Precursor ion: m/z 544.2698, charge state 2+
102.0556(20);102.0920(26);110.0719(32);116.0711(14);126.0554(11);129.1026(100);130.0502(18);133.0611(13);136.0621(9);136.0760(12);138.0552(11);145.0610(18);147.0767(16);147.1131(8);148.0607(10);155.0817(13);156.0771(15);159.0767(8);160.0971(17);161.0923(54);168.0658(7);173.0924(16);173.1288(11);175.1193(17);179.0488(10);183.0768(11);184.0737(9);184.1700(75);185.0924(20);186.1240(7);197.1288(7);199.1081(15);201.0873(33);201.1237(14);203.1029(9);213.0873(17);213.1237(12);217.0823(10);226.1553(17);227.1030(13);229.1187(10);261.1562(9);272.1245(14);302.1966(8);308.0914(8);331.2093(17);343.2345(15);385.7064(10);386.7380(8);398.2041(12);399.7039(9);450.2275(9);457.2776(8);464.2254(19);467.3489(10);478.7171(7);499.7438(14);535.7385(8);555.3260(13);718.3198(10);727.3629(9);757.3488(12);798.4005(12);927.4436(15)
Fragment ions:
- 161.0923: y(2)
- 102.0556: imm E
- 185.0924: a(2)
- 464.2254: b(9)++
- 213.0873: b(2)
- 927.4436: b(9)
- 499.7438: b(10)++
- 272.1245: y(3)-H2O
- 398.2041: b(4)
- 798.4005: b(8)
- 727.3629: b(7)
- 399.7039: b(8)++
Peptide matches:
#1 PDGKTVEAEAA [firm]
PTMs: none | Elemental formula: C45H74N12O19 | Calculated mass: 1086.5193 Da | Matched intensity: 21% | Protein: Isocitrate dehydrogenase [NADP] cytoplasmic (Idh1, O88844) | Protein positions: 298-308 | Protein's organism: Mus musculus | Stretches of unproven order: P1-D2, G3-K4, T5-E7

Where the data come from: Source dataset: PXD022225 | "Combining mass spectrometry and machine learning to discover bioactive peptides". Organism of origin: Mus musculus. The spectra come from peptides that were not subjected to protease digestion. The fragments were produced by HCD.